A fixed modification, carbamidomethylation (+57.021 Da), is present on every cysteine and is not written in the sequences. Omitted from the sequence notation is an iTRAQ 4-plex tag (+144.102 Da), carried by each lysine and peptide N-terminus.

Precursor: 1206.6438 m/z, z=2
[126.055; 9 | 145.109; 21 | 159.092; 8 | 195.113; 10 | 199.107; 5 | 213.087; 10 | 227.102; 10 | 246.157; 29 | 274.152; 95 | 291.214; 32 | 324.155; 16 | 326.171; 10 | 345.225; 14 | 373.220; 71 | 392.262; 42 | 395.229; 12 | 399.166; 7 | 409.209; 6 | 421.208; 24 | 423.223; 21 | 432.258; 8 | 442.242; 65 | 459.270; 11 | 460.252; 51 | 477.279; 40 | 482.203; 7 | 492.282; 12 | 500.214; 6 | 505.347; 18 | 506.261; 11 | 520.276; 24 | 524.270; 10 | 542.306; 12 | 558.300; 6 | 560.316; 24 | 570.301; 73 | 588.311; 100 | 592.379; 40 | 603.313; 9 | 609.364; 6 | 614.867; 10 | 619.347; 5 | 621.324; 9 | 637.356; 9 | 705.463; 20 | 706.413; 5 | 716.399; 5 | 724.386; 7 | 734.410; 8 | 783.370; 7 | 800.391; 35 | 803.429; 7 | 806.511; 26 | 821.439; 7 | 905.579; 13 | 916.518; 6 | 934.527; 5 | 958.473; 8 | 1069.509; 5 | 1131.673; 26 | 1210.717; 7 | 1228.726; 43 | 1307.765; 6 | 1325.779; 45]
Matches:
1. EVSQPDWTPPPEVTLSLTK	0.99
PTMs: only the fixed ones | Monoisotopic mass: 2411.2828 Da | Precursor error: -4.0 ppm | Share of listed intensity explained: 84% | Backbone bonds with an ion: 15 of 18 | Organism: Mus musculus | Measured neutral mass: 2411.273 Da | Residues the ladder does not order: P5-D6, W7-T8, P11-E12
Peaks accounted for:
[126.055; 9 "none" | 145.109; 21 "cleaved tag" | 159.092; 8 "immonium W" | 195.113; 10 "int(PP)" | 199.107; 5 "int(TP)" | 213.087; 10 "int(PD)" | 227.102; 10 "int(PE)" | 246.157; 29 "a1" | 274.152; 95 "b1" | 291.214; 32 "y1" | 324.155; 16 "int(PPE)" | 326.171; 10 "int(PEV)" | 345.225; 14 "a2" | 373.220; 71 "b2" | 392.262; 42 "y2" | 395.229; 12 "none" | 399.166; 7 "int(PDW)" | 409.209; 6 "none" | 421.208; 24 "int(PPPE)" | 423.223; 21 "int(PPEV)" | 432.258; 8 "a3" | 442.242; 65 "b3-H2O" | 459.270; 11 "none" | 460.252; 51 "b3" | 477.279; 40 "none" | 482.203; 7 "none" | 492.282; 12 "none" | 500.214; 6 "int(PDWT)" | 505.347; 18 "y3" | 506.261; 11 "none" | 520.276; 24 "int(PPPEV)" | 524.270; 10 "int(PPEVT)" | 542.306; 12 "none" | 558.300; 6 "none" | 560.316; 24 "a4" | 570.301; 73 "b4-H2O" | 588.311; 100 "b4" | 592.379; 40 "y4" | 603.313; 9 "none" | 609.364; 6 "none" | 614.867; 10 "y10^2+" | 619.347; 5 "none" | 621.324; 9 "int(PPPEVT)" | 637.356; 9 "int(PPEVTL)" | 705.463; 20 "y5" | 706.413; 5 "none" | 716.399; 5 "none" | 724.386; 7 "none" | 734.410; 8 "none" | 783.370; 7 "b6-NH3" | 800.391; 35 "b6" | 803.429; 7 "none" | 806.511; 26 "y6" | 821.439; 7 "none" | 905.579; 13 "y7" | 916.518; 6 "none" | 934.527; 5 "none" | 958.473; 8 "none" | 1069.509; 5 "b8-H2O" | 1131.673; 26 "y9" | 1210.717; 7 "y10-H2O" | 1228.726; 43 "y10" | 1307.765; 6 "y11-H2O" | 1325.779; 45 "y11"]

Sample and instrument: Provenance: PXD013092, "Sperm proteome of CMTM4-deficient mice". The sample originates from Mus musculus. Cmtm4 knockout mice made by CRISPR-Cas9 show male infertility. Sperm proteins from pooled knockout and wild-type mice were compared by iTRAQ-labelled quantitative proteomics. The sample: material: sperm; itraq mix: Cmtm4 knockout and wild type. Digest: trypsin. Tandem mass spectra were obtained on Q Exactive.